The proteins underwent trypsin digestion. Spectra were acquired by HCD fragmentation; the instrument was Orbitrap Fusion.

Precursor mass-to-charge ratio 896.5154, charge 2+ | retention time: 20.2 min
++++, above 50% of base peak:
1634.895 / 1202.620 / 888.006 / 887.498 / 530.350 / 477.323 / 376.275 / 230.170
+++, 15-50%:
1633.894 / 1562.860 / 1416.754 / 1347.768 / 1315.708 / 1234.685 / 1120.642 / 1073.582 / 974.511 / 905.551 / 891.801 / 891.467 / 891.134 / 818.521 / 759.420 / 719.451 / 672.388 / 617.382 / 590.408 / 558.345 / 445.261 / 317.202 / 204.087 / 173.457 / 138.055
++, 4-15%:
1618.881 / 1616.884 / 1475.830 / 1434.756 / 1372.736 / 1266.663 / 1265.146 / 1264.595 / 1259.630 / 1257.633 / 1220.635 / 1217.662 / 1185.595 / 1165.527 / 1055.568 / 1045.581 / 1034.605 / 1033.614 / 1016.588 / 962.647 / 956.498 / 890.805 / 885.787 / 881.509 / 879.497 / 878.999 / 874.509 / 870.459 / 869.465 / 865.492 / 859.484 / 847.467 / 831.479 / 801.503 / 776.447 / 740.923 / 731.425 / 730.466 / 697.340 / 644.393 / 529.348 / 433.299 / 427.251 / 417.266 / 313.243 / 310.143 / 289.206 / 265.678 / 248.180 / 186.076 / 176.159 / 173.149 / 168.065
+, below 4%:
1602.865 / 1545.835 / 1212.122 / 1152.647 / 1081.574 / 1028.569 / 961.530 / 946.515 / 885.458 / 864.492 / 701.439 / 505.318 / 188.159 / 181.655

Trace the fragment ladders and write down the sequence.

Since the precursor at m/z 896.5154 has charge 2+, its neutral mass is 1791.016 Da.

y series, read from the C-terminus, starting from water plus a proton (19.018):
y1 376.275: +357.257 = K(+229.16)
y2 477.323: +101.048 = T
y3 590.408: +113.085 = L/I
y4 719.451: +129.043 = E
y5 818.521: +99.070 = V
y6 905.551: +87.030 = S
y7 1033.614: +128.063 = Q
y8 1120.642: +87.028 = S
y9 1234.685: +114.043 = N
y10 1347.768: +113.083 = L/I
y11 1475.830: +128.062 = Q
Subtract the last y ion from the whole peptide (MH+): 316.19 = S with the terminal +229.16

b fragments, read from the N-terminus, starting with one proton (1.007):
b1 317.202: +316.195 = S with the terminal +229.16
b2 445.261: +128.059 = Q
b3 558.345: +113.084 = L/I
b4 672.388: +114.043 = N
b5 759.420: +87.032 = S
b7 974.511: +215.091 = a gap (could be N + T, or Q + S, in either order)
b8 1073.582: +99.071 = V
b9 1202.620: +129.038 = E
b10 1315.708: +113.088 = L/I
b11 1416.754: +101.046 = T
Last b ion to whole peptide (MH+, less water): 357.26 = K(+229.16)

The peptide assignment is [+229.1629]-SQLNSQSVEITK[+229.1629], for which the calculated mass is 1791.014 Da. Telling L from I takes more than these masses.

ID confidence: very high
Peaks accounted for:
- 230.170: whole tag
- 289.206: a1
- 317.202: b1
- 376.275: y1
- 417.266: a2
- 427.251: b2-H2O
- 445.261: b2
- 477.323: y2
- 530.350: a3
- 558.345: b3
- 590.408: y3
- 644.393: a4
- 672.388: b4
- 701.439: y4-H2O
- 719.451: y4
- 731.425: a5
- 759.420: b5
- 818.521: y5
- 869.465: b6-H2O
- 870.459: b6-NH3
- 888.006: parent-NH3++
- 905.551: y6
- 946.515: a7
- 956.498: b7-H2O
- 974.511: b7
- 1016.588: y7-NH3
- 1033.614: y7
- 1045.581: a8
- 1055.568: b8-H2O
- 1073.582: b8
- 1120.642: y8
- 1185.595: b9-NH3
- 1202.620: b9
- 1217.662: y9-NH3
- 1234.685: y9
- 1315.708: b10
- 1347.768: y10
- 1416.754: b11
- 1475.830: y11